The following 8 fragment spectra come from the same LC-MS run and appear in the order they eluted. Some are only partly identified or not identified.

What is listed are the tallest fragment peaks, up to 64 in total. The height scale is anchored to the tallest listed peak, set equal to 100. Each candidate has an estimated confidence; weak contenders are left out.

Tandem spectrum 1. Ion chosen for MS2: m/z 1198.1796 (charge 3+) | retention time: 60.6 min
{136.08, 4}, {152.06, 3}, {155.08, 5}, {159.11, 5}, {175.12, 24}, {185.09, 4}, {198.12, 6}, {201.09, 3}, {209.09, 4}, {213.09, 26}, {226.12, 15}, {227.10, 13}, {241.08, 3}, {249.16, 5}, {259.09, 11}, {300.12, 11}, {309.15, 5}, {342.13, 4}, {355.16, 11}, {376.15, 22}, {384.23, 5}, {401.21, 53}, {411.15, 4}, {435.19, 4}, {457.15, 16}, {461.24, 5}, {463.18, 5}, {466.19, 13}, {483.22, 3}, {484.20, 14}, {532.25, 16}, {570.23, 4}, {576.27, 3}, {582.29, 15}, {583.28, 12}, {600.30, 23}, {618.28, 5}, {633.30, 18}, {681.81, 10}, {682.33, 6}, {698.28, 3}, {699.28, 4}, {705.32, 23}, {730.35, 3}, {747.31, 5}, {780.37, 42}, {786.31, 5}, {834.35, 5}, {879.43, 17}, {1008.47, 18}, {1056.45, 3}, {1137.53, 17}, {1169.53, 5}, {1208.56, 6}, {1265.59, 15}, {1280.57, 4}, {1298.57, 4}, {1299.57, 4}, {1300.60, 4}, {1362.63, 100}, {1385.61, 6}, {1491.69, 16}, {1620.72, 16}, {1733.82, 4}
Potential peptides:
1. S[Phospho]VSKSEPEDDIESPDYIEEPGAEEVFTMPER at M+1, tentative
2. SVS[Phospho]KSEPEDDIESPDYIEEPGAEEVFTMPER at M+1, speculative
3. SVSKS[Phospho]EPEDDIESPDYIEEPGAEEVFTMPER at M+1, speculative
Neutral mass: 3591.517 Da (M+1 peak)
Interpreted peaks (first sequence): 136.08 is immonium Y | 155.08 is int PG | 175.12 is y1 | 185.09 is int SP | 201.09 is int AE | 209.09 is int EP-H2O | 213.09 is int PD | 226.12 is int PGA | 227.10 is int EP | 241.08 is int EE-H2O | 259.09 is int EE | 300.12 is int SPD | 342.13 is int PED | 355.16 is int EPGA | 376.15 is int PDY | 384.23 is b4-H3PO4 | 401.21 is y3 | 457.15 is int PEDD | 463.18 is int SPDY | 484.20 is int PGAEE | 532.25 is y4 | 600.30 is b6-H3PO4 | 618.28 is int PDYIE | 633.30 is y5 | 681.81 is y12++ | 698.28 is b6 | 699.28 is b6 M+1 | 747.31 is int PDYIEE | 780.37 is y6 | 879.43 is y7 | 1008.47 is y8 | 1056.45 is b10-H3PO4 | 1137.53 is y9 | 1169.53 is b11-H3PO4 | 1208.56 is y10 | 1265.59 is y11 | 1298.57 is b12-H3PO4 | 1299.57 is b12-H3PO4 M+1 | 1362.63 is y12 | 1385.61 is b13-H3PO4 | 1491.69 is y13 | 1620.72 is y14 | 1733.82 is y15

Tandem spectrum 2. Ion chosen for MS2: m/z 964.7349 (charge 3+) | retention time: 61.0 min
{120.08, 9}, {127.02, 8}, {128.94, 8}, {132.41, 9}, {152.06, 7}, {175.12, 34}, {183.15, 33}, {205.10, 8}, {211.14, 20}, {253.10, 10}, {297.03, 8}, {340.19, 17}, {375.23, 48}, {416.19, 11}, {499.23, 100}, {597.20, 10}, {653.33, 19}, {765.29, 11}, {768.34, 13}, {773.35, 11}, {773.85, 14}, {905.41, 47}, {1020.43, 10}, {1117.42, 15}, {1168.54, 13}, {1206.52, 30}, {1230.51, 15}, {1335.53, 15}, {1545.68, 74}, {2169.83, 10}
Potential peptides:
1. SGRDT[Phospho]PAS[Phospho]VDSIPLEWDHDYDLSR at M+1, tentative
2. SGRDT[Phospho]PASVDS[Phospho]IPLEWDHDYDLSR at M+1, speculative
Neutral mass: 2891.183 Da (M+1 peak)
Interpreted peaks (first sequence): 175.12 is y1 | 183.15 is int IP-CO | 211.14 is int IP | 340.19 is int PLE | 375.23 is y3 | 416.19 is b4 | 499.23 is b5-H3PO4 | 597.20 is b5 | 653.33 is y5 | 765.29 is b7 | 768.34 is y6 | 773.35 is y12++ | 773.85 is y12++ M+1 | 905.41 is y7 | 1020.43 is y8 | 1206.52 is y9 | 1545.68 is y12

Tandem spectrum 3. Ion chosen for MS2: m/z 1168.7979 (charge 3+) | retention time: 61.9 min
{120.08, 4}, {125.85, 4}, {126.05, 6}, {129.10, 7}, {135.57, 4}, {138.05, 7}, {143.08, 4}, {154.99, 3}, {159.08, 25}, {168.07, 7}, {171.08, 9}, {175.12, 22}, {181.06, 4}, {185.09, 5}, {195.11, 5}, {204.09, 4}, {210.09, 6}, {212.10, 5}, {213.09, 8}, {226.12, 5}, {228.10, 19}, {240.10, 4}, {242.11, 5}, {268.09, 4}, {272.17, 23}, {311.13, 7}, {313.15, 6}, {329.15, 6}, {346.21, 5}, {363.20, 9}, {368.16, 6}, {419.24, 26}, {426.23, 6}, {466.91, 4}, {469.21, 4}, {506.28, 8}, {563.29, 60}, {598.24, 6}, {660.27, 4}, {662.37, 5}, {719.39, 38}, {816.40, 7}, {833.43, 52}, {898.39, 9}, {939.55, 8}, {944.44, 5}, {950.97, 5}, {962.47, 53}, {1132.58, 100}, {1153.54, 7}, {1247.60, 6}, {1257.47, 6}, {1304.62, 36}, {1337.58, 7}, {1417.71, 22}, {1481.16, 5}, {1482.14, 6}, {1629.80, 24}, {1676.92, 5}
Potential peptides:
1. ASSTGTES[Phospho]S[Phospho]DDFEERDPDLGDGIENGVGSPFR at M+1, speculative
2. ASS[Phospho]TGTESS[Phospho]DDFEERDPDLGDGIENGVGSPFR at M+1, speculative
3. ASS[Phospho]TGTES[Phospho]SDDFEERDPDLGDGIENGVGSPFR at M+1, speculative
4. ASSTGT[Phospho]ESS[Phospho]DDFEERDPDLGDGIENGVGSPFR at M+1, speculative
Neutral mass: 3503.372 Da (M+1 peak)
Interpreted peaks (first sequence): 120.08 is immonium F | 159.08 is b2 | 175.12 is y1 | 185.09 is int SP | 213.09 is int DP | 228.10 is b3-H2O | 242.11 is int GSP | 329.15 is b4-H2O | 419.24 is y3 | 506.28 is y4 | 563.29 is y5 | 662.37 is y6 | 719.39 is y7 | 816.40 is y8-NH3 | 833.43 is y8 | 950.97 is y18++ | 962.47 is y9 | 1132.58 is y11 | 1153.54 is y21++ | 1247.60 is y12 | 1304.62 is y13 | 1417.71 is y14 | 1629.80 is y16

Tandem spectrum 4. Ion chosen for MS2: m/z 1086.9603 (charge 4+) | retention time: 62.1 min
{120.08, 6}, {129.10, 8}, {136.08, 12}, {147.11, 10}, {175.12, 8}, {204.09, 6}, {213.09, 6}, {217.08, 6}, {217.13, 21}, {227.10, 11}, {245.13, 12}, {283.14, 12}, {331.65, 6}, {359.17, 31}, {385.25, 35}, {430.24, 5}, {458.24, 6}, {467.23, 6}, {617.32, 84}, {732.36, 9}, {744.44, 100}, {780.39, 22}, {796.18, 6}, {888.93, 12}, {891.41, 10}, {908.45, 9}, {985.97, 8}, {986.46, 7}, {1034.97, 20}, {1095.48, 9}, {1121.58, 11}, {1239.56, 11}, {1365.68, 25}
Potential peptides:
1. VRSSDMDQQDDMLSGMENS[Phospho]NVSENDIPFNVQYPGQTSK at M+2, speculative
2. VRSSDMDQQDDMLSGMENSNVS[Phospho]ENDIPFNVQYPGQTSK at M+2, speculative
3. VRSSDMDQQDDMLS[Phospho]GMENSNVSENDIPFNVQYPGQTSK at M+2, speculative
4. VRSS[Phospho]DMDQQDDMLSGMENSNVSENDIPFNVQYPGQTSK at M+2, speculative
Neutral mass: 4343.812 Da (M+2 peak)
Interpreted peaks (first sequence): 120.08 is b2-NH3++ | 129.10 is y1-H2O | 136.08 is immonium Y | 147.11 is y1 | 283.14 is int PGQ | 359.17 is int PFN | 430.24 is b4 | 458.24 is int PFNV | 617.32 is y6 | 780.39 is y7 | 891.41 is y8-NH3 | 908.45 is y8 | 1121.58 is y10 | 1365.68 is y12

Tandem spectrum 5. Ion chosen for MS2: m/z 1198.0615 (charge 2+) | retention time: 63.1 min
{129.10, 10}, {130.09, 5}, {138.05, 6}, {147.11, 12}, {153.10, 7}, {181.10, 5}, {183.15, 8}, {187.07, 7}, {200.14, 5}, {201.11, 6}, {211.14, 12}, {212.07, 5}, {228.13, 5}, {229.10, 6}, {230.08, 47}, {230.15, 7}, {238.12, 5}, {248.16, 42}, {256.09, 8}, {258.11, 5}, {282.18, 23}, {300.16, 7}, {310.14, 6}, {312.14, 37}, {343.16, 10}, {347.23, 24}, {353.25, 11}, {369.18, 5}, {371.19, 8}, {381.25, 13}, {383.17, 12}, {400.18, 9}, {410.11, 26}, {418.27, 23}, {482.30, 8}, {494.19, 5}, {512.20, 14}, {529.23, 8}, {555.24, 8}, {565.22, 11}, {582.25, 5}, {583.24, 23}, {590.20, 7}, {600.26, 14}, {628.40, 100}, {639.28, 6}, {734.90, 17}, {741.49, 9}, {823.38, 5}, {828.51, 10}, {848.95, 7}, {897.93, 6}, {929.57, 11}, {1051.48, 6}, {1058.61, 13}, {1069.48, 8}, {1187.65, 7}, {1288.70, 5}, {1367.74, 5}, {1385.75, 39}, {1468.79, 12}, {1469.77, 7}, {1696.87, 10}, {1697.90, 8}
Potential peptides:
1. DNLGEAPMT[Phospho]PTEETSLPLAVTK at M+1, firm
Modifications: phosphorylation on T9 | Backbone bonds with an ion: 17 of 21 | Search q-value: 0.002 | Neutral mass: 2394.108 Da (M+1 peak) | Order taken from the database: D1-N2, P7-T9, P17-L18
Interpreted peaks: 129.10 is y1-H2O | 130.09 is y1-NH3 | 147.11 is y1 | 183.15 is int LP-CO | 187.07 is int GE | 200.14 is int NL-CO | 201.11 is int PM-CO | 211.14 is int LP | 212.07 is b2-H2O | 228.13 is int NL | 229.10 is int PM | 230.08 is b2 | 230.15 is y2-H2O | 248.16 is y2 | 258.11 is int GEA | 282.18 is int PLA | 300.16 is int LGE | 343.16 is b3 | 347.23 is y3 | 371.19 is int LGEA | 381.25 is int PLAV | 400.18 is b4 | 410.11 is int PMT[Phospho] | 418.27 is y4 | 482.30 is int PLAVT | 512.20 is b5-NH3 | 529.23 is b5 | 582.25 is b6-H2O | 583.24 is b6-NH3 | 600.26 is b6 | 628.40 is y6 | 734.90 is y14-H3PO4++ | 741.49 is y7 | 828.51 is y8 | 848.95 is y16-H3PO4++ | 897.93 is y16++ | 929.57 is y9 | 1058.61 is y10 | 1187.65 is y11 | 1288.70 is y12 | 1367.74 is y13-H2O | 1385.75 is y13 | 1468.79 is y14-H3PO4 | 1696.87 is y16-H3PO4

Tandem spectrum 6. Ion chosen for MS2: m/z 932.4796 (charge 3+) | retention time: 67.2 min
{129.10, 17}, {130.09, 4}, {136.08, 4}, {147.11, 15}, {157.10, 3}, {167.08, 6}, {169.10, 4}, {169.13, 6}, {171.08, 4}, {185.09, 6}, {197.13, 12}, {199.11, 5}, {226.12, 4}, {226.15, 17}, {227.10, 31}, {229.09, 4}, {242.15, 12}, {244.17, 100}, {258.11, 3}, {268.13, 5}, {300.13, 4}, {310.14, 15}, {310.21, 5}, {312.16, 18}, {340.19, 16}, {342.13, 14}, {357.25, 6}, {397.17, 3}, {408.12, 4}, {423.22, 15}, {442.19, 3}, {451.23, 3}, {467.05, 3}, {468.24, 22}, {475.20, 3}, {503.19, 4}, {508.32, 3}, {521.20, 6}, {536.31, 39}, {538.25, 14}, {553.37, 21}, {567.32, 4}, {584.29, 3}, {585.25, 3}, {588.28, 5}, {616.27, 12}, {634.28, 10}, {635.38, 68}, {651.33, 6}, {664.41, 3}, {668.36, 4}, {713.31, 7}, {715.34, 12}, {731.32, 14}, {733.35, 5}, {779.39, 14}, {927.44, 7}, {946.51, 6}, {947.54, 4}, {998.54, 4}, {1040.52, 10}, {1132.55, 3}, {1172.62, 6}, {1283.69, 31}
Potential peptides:
1. T[Phospho]PELIVPVDPELQPSTSTEQPVIPK at M+1, firm
Modifications: phosphorylation on T1 | Backbone bonds with an ion: 10 of 24 | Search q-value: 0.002 | Neutral mass: 2794.417 Da (M+1 peak) | Order taken from the database: T1-E3, P7-Q13, P14-T16, S17-Q20, P21-V22
Interpreted peaks: 129.10 is y1-H2O | 130.09 is y1-NH3 | 147.11 is y1 | 157.10 is int PS-CO | 167.08 is int PS-H2O | 169.13 is int VP-CO | 185.09 is int PS | 197.13 is int VP | 199.11 is int PE-CO | 226.12 is int QP | 226.15 is y2-H2O | 227.10 is int PE | 242.15 is int LQ | 244.17 is y2 | 258.11 is int EQ | 310.14 is b3-H3PO4 | 310.21 is int IVP | 312.16 is int PVD | 340.19 is int PEL | 342.13 is int DPE | 357.25 is y3 | 408.12 is b3 | 423.22 is b4-H3PO4 | 468.24 is int PELQ | 503.19 is b4-H2O | 521.20 is b4 | 536.31 is b5-H3PO4 | 538.25 is int PVDPE | 553.37 is y5 | 616.27 is b5-H2O | 634.28 is b5 | 635.38 is b6-H3PO4 | 651.33 is int PVDPEL | 664.41 is y6-NH3 | 715.34 is b6-H2O | 733.35 is b6 | 946.51 is b9-H3PO4 | 998.54 is y9 | 1172.62 is b11-H3PO4 | 1283.69 is y12

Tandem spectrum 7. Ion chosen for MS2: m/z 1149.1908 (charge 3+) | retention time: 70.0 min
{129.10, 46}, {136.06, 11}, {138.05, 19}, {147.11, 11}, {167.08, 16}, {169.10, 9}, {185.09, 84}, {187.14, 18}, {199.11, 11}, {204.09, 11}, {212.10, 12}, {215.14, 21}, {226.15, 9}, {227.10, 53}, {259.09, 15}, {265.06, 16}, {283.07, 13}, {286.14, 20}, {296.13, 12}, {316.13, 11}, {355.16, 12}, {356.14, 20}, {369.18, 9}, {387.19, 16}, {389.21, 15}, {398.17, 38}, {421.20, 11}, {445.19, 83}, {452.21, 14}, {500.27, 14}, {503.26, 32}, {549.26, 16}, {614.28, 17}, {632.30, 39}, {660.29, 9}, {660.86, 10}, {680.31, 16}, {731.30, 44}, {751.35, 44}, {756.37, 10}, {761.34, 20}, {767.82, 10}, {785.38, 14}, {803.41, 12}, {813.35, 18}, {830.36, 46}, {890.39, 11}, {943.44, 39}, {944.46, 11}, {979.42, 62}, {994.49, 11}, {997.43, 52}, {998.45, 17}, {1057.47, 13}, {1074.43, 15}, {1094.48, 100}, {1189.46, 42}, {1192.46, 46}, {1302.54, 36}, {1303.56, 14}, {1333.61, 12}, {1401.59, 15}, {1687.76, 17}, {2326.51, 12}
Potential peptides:
1. KPVLS[Phospho]PTPC[Carbamidomethyl]SSVITIGDLVLDS[Phospho]DEEENNQK at M+1, fair
2. KPVLSPT[Phospho]PC[Carbamidomethyl]SSVITIGDLVLDS[Phospho]DEEENNQK at M+1, speculative
Neutral mass: 3444.551 Da (M+1 peak)
Interpreted peaks (first sequence): 129.10 is y1-H2O | 147.11 is y1 | 226.15 is b2 | 389.21 is y3 | 503.26 is y4 | 614.28 is y5-H2O | 632.30 is y5 | 761.34 is y6 | 803.41 is b7 | 890.39 is y7 | 1074.43 is y9-H3PO4 | 1189.46 is y10-H3PO4 | 1302.54 is y11-H3PO4 | 1333.61 is b12 | 1401.59 is y12-H3PO4

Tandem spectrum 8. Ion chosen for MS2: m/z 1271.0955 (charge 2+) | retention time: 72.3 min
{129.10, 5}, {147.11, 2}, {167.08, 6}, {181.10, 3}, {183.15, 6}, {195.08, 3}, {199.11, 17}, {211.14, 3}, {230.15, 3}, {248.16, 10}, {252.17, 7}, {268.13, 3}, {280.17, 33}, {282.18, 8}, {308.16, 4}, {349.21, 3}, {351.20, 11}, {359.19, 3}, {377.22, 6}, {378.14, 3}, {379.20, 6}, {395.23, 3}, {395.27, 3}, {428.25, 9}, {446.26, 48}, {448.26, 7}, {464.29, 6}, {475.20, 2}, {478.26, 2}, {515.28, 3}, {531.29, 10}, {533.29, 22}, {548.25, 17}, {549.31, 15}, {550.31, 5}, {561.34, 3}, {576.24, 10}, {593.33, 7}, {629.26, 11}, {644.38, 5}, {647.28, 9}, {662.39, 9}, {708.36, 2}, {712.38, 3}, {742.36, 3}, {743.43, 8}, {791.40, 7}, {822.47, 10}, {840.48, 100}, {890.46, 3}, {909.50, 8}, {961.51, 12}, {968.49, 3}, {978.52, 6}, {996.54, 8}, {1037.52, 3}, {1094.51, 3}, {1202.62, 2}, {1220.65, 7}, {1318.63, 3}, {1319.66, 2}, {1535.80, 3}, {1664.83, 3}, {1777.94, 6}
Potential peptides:
1. TPS[Phospho]PLALEDTVELSS[Phospho]PPLSPTTK at M+1, good
Modifications: phosphorylation on S3 and phosphorylation on S15 | Backbone bonds with an ion: 11 of 22 | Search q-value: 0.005 | Neutral mass: 2540.176 Da (M+1 peak) | Order taken from the database: T1-P2, S3-L5, L7-L13, S14-S15, P17-L18
Interpreted peaks: 129.10 is y1-H2O | 147.11 is y1 | 181.10 is b2-H2O | 183.15 is int PL-CO | 199.11 is b2 | 211.14 is int PL | 230.15 is y2-H2O | 248.16 is y2 | 268.13 is b3-H3PO4 | 282.18 is int PLA | 349.21 is y3 | 378.14 is int S[Phospho]PL | 395.23 is int PPLS | 428.25 is y4-H2O | 446.26 is y4 | 475.20 is int PS[Phospho]PL | 478.26 is b5-H3PO4 | 515.28 is y5-H2O | 533.29 is y5 | 548.25 is a5 | 549.31 is b6-H3PO4 | 576.24 is b5 | 593.33 is int PPLSPT | 629.26 is b6-H2O | 647.28 is b6 | 662.39 is b7-H3PO4 | 742.36 is b7-H2O | 743.43 is y7 | 822.47 is y8-H2O | 840.48 is y8 | 909.50 is y9-H3PO4 | 996.54 is y10-H3PO4 | 1094.51 is y10 | 1318.63 is y12-H2O

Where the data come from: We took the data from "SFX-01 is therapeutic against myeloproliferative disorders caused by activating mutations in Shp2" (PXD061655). Taxon: Mus musculus. Sample details: material: CD11b+ myeloid bone marrow cells; genotype: Ptpn11 D61G heterozygous; time: 2 h; medium: serum-free medium; extract: TiO2-enriched phosphopeptides. Digestion enzyme: trypsin. The spectra were recorded on Q Exactive.